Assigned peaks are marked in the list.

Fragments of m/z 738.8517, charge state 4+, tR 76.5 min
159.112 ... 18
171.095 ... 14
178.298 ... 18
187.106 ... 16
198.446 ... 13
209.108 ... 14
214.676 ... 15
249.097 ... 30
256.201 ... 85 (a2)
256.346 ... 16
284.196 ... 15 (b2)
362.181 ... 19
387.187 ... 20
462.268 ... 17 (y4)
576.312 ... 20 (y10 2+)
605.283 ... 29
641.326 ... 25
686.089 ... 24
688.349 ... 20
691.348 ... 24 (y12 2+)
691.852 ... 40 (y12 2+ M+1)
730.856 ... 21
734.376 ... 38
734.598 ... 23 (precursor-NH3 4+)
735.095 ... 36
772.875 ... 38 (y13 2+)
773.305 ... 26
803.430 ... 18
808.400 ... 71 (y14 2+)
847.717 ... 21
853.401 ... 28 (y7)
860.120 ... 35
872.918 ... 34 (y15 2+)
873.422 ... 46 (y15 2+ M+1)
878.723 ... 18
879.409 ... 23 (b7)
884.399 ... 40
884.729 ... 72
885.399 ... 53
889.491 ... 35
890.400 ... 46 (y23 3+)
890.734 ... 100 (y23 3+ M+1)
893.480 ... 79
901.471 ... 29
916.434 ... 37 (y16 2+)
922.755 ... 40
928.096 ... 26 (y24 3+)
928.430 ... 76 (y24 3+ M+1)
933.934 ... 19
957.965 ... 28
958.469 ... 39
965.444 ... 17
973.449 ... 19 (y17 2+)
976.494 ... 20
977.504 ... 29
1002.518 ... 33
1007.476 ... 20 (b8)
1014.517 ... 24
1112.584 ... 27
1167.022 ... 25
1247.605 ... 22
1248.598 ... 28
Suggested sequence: [Carbamidomethyl]-LLEAHEEQNSEAYTEAVKEFDSISR
Probability correct: 0.60
Other possibilities: something unlisted (0.40)
Neutral mass: 2951.378 Da

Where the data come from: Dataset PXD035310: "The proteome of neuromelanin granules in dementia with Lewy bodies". Source species: Homo sapiens. Laser microdissected neuromelanin granules or surrounding substantia nigra tissue; formic acid, sonication, DTT/iodoacetamide, trypsin digestion; nano LC C18 105 min gradient on Orbitrap Fusion Lumos, DDA with HCD or PRM; label-free quantification. The proteins had been digested by trypsin. Run on Orbitrap Fusion Lumos, fragmented with HCD.